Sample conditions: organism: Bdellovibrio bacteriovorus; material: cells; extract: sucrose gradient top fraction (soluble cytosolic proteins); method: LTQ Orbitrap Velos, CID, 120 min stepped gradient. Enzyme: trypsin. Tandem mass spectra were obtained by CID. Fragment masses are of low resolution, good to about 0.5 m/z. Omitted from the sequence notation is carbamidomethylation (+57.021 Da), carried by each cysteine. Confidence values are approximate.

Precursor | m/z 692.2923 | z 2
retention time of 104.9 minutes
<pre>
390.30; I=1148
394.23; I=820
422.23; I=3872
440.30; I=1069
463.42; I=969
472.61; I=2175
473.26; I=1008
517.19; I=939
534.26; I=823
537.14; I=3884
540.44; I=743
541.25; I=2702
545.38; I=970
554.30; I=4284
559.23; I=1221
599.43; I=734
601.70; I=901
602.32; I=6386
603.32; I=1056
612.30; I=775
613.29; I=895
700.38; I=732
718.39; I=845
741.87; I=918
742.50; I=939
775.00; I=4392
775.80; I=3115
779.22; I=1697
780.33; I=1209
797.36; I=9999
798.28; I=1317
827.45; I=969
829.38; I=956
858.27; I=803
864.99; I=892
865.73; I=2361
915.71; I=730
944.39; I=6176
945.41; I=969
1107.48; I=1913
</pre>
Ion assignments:
* 390.30 = y3
* 422.23 = b3-H2O
* 440.30 = b3
* 537.14 = y4
* 554.30 = y8^2
* 559.23 = a4
* 700.38 = b5-H2O
* 718.39 = b5
* 797.36 = y6
* 798.28 = y6 isotope
* 829.38 = b6-H2O
* 944.39 = y7
* 945.41 = y7 isotope
* 1107.48 = y8
Suggested sequence: EFYFMEM(ox)NTR (almost certain)
Calculated monoisotopic mass: 1382.5635 Da | Intensity explained: 49% | Bonds covered: 6 of 9 | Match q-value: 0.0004 | Measured neutral mass: 1382.570 Da | Order not fixed by the main ion series: E1-F2, N8-R10